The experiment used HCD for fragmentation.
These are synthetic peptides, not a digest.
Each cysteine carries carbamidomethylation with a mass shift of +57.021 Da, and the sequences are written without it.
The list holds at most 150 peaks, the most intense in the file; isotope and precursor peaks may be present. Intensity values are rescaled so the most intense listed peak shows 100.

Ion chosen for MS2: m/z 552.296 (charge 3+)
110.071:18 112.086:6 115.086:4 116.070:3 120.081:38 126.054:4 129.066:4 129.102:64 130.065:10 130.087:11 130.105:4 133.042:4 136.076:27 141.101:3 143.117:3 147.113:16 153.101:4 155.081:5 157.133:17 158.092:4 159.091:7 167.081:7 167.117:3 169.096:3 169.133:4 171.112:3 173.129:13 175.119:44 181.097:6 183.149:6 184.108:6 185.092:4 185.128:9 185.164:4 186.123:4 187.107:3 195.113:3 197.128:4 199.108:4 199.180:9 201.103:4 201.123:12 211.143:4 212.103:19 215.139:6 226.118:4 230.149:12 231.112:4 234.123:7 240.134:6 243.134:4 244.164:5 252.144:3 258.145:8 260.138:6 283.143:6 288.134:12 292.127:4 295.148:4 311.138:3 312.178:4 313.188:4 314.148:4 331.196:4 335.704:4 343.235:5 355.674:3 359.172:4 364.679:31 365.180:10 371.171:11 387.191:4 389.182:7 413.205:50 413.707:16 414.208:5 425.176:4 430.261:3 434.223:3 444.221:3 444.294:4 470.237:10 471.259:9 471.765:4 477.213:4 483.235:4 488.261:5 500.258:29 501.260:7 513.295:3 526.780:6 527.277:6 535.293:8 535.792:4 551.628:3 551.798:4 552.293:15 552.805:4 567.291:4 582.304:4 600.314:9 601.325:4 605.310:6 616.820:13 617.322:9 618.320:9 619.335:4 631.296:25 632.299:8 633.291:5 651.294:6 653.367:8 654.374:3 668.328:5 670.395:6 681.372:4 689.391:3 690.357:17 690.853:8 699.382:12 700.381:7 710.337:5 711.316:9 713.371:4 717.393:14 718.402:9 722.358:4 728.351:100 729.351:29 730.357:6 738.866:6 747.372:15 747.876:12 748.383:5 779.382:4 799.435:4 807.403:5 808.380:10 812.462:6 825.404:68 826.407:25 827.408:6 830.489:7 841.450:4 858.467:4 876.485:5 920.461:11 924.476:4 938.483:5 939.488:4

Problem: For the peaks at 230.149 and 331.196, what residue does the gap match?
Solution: The residue matching the gap of 101.047 is threonine (T), residue mass 101.048.

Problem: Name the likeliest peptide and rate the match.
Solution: TKTWTVLPPMSTHR (99%)

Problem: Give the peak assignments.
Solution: immonium H 110.071, immonium R-NH3 112.086, y1-NH3 158.092, immonium W 159.091, internal-PP-CO 167.117, internal-TV-CO 173.129, y1 175.119, internal-LP-CO 183.149, internal-PP 195.113, internal-TV 201.123, internal-LP 211.143, b2 230.149, internal-TW-CO 260.138, internal-TW 288.134, y2-NH3 295.148, y2 312.178, b3-H2O 313.188, b3 331.196, y6-H2O 2+ 355.674, y6 2+ 364.679, y6 2+ 13C 365.180, internal-TWT-H2O 371.171, internal-TWT 389.182, y7 2+ 413.205, y7 2+ 13C 413.707, y7 2+ 13C2 414.208, y4-NH3 483.235, y4 500.258, y4 13C 501.260, precursor 3+ 552.293, b5-H2O 600.314, y5 631.296, y5 13C 632.299, internal-PPMSTH 651.294, b6-H2O 699.382, b6-H2O 13C 700.381, y6-H2O 710.337, y12 2+ 713.371, b6 717.393, b6 13C 718.402, y6 728.351, y6 13C 729.351, y6 13C2 730.357, y7-NH3 808.380, b7-H2O 812.462, y7 825.404, y7 13C 826.407, y7 13C2 827.408, y8 938.483, y8 13C 939.488